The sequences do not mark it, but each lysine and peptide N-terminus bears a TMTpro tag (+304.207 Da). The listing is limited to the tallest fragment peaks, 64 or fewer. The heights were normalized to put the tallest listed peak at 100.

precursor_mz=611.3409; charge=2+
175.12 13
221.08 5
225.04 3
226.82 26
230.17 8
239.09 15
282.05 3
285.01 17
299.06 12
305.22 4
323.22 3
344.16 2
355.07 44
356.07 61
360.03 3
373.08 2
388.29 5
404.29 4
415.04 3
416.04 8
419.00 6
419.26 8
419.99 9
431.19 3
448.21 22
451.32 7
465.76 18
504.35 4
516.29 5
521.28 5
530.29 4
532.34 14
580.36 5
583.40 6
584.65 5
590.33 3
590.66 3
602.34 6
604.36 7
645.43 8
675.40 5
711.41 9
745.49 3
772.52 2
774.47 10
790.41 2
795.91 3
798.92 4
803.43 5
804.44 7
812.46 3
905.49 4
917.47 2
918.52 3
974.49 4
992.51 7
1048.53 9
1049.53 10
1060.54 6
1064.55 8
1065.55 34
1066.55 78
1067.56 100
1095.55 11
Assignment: NILQ(deam)SGER, 0.80; or anything else, 0.20
Measured neutral mass: 1220.667 Da
Fragment annotation:
y1	175.12
intact tag	305.22
y3-NH3	344.16
b1	419.26
y4-NH3	431.19
y4	448.21
a2	504.35
b2	532.34
precursor-H2O 2+	602.34
b3	645.43
b4	774.47
y7	803.43
b6	918.52

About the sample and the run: Digestion of the proteins employed trypsin. Instrument | Orbitrap Fusion Lumos.